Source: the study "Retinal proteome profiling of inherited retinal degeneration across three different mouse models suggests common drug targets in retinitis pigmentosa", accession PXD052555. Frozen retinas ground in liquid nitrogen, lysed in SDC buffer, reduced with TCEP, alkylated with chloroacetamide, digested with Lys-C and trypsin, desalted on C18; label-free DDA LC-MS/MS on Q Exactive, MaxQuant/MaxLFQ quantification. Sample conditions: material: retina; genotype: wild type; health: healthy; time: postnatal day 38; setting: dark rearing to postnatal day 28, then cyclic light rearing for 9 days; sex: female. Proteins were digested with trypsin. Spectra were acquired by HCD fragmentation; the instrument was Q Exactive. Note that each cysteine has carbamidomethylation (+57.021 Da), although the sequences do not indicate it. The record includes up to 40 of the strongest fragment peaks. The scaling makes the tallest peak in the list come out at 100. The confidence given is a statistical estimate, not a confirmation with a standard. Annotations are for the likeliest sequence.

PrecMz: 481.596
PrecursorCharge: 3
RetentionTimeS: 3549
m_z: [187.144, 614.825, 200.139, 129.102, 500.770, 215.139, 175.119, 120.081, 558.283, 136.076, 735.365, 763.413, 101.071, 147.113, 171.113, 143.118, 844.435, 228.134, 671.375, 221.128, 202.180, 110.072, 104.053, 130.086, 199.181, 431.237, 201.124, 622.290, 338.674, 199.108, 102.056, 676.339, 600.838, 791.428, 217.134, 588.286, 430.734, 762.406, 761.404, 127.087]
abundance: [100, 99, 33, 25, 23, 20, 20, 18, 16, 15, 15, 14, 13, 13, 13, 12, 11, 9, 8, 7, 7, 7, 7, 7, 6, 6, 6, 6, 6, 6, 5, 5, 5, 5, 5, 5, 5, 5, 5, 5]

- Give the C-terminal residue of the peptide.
  Arginine, i.e. R.

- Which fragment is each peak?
  175.119: y1+ +R
676.339: y5+
338.674: y5++
844.435: y7+ +PA
500.770: y8++ +R
558.283: y9++ +D
614.825: y10++ +I
215.139: b2+ +TL
187.144: a2+
101.071: immonium Q
102.056: immonium E
120.081: immonium F

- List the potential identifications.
  TLIDRPAPQFER
Confidence: very strong
Close rivals: none close

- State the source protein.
  Band 4.1-like protein 2 (Epb41l2, O70318), residues 523 to 534.

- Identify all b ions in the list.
  b2.